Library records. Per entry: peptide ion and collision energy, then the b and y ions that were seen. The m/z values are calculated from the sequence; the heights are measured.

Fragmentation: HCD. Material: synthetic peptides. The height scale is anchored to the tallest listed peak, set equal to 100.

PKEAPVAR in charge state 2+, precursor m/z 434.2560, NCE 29
642.357   100 (y6)
513.314   32 (y5)
442.277   25 (y4)
175.119   24 (y1)
770.452   22 (y7)
385.730   21 (y7++)
226.155   19 (b2)
355.198   12 (b3)

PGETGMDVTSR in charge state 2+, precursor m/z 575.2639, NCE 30
1052.468   100 (y10)
866.404   84 (y8)
765.356   71 (y7)
284.124   54 (b3)
155.081   51 (b2)
995.446   41 (y9)
577.294   32 (y5)
462.267   30 (y4)
175.119   22 (y1)
708.334   20 (y6)
363.199   20 (y3)
385.172   13 (b4)
688.261   12 (b7)
262.151   4 (y2)

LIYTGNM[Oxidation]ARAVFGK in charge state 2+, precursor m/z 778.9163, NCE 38
227.175   100 (b2)
204.134   76 (y2)
351.203   62 (y3)
147.113   35 (y1)
1167.594   32 (y11)
1066.546   26 (y10)
748.446   20 (y7)
1330.657   18 (y12)
1009.525   12 (y9)
521.308   7 (y5)
677.409   7 (y6)
450.271   7 (y4)
584.301   7 (y11++)
665.832   5 (y12++)
390.239   5 (b3)

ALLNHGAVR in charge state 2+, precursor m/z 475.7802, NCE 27
383.720   100 (y7++)
653.348   91 (y6)
185.128   78 (b2)
766.432   69 (y7)
440.262   57 (y8++)
402.246   56 (y4)
327.178   49 (y6++)
175.119   47 (y1)
539.305   43 (y5)
270.156   30 (y5++)
298.213   13 (b3)
388.724   8 (b8++)